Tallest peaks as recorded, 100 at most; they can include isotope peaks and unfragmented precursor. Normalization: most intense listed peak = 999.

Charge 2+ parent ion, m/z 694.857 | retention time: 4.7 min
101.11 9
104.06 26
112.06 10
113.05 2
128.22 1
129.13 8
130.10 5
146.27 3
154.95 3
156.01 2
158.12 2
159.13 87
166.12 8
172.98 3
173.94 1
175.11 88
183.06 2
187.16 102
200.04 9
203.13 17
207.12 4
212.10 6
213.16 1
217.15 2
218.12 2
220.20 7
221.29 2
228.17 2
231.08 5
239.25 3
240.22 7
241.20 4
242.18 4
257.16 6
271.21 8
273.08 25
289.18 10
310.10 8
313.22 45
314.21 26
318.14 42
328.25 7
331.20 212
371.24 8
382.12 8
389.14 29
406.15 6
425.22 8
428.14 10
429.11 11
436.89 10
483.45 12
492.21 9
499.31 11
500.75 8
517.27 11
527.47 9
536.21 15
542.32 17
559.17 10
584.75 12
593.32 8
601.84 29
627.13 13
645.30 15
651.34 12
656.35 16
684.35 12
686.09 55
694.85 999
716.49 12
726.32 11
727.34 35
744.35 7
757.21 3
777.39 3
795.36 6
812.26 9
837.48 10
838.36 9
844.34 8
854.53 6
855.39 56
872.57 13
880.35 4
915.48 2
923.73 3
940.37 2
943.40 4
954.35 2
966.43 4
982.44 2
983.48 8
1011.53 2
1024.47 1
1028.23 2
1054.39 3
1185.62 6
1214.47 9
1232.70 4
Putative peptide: SVMAQQANIDRR
Assignment confidence: very strong
Monoisotopic mass: 1387.6990 Da
Cleavages seen: 8 of 11
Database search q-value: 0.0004
Neutral mass: 1387.699 Da
Labelled peaks: 175.11 -> y1, 331.20 -> y2, 744.35 -> y6, 872.57 -> y7, 500.75 -> y8++, 601.84 -> y10++, 651.34 -> y11++, 187.16 -> b2, 318.14 -> b3, 389.14 -> b4, 517.27 -> b5, 645.30 -> b6, 1214.47 -> b11, 313.22 -> y2-H2O, 542.32 -> y4-NH3, 656.35 -> y5-NH3, 726.32 -> y6-H2O, 727.34 -> y6-NH3, 854.53 -> y7-H2O, 855.39 -> y7-NH3, 983.48 -> y8-NH3, 1185.62 -> y10-NH3, 371.24 -> b4-H2O, 499.31 -> b5-H2O, 159.13 -> a2, 686.09 -> precursor-H2O++, 104.06 -> imm. M

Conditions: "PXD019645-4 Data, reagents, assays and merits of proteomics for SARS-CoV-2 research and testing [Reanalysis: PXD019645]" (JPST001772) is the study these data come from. For digestion, trypsin was used. Instrument of acquisition: Orbitrap Fusion Lumos. Fragments were measured at unit resolution, so match them within 0.5 m/z.